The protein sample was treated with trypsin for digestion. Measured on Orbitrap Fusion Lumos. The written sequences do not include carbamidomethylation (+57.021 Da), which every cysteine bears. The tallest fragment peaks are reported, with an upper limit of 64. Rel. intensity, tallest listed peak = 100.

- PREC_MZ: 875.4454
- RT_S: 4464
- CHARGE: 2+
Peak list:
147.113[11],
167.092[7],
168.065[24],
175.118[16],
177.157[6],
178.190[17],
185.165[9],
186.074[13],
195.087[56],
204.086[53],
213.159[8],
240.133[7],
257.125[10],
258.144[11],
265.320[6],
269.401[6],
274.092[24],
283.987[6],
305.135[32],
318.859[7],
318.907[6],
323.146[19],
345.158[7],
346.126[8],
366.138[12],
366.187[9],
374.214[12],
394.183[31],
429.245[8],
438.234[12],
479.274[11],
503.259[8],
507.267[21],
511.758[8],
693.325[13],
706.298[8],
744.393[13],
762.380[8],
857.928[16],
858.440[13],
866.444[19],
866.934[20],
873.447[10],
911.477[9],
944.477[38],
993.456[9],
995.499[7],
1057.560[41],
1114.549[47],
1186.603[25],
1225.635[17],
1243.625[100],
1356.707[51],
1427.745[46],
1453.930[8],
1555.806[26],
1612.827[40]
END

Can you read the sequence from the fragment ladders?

Neutral precursor mass: 1748.876 Da, from m/z 875.4454 at charge 2+.

y series (read from the C-terminus; start 19.018, water plus a proton):
y1 175.118: +156.100 = R
y3 374.214: +199.096 = a gap that could be A + Q
y4 503.259: +129.045 = E
y6 744.393: +241.134 = a gap that could be L/I + Q
y7 873.447: +129.054 = E
y8 944.477: +71.030 = A
y9 1057.560: +113.083 = L/I
y10 1186.603: +129.043 = E
y11 1243.625: +57.022 = G
y12 1356.707: +113.082 = L/I
y13 1427.745: +71.038 = A
y14 1555.806: +128.061 = Q
y15 1612.827: +57.021 = G
Intact peptide (MH+) less the final y ion: 137.06 = H

b series, N-terminal end first, starting from the mass of a proton (1.007):
b2 195.087: +194.080 = a gap that could be G + H
b3 323.146: +128.059 = Q
b4 394.183: +71.037 = A
b5 507.267: +113.084 = L/I
b7 693.325: +186.058 = a gap that could be A + D, or E + G

Result: HGQALGELAE[gap 241.134]E[gap 199.096]R, incomplete where a mass is shown. I and L are not distinguished.

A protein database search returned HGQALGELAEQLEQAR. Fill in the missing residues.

Gap 241.134 -> QL (241.143)
Gap 199.096 -> QA (199.096)
Peptide mass: 1748.881 Da (calculated).

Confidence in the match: 99%
Ions assigned: y1 175.118, y3 374.214, y4 503.259, y6 744.393, y7 873.447, y8 944.477, y9 1057.560, y10 1186.603, y11 1243.625, y12 1356.707, y13 1427.745, y14 1555.806, y15 1612.827, b2 195.087, b3 323.146, b4 394.183, b5 507.267, b7 693.325, b3-H2O 305.135, a2 167.092, a4 366.187, a5 479.274, precursor-H2O^2 866.444, precursor-NH3^2 866.934, int(GQA) 257.125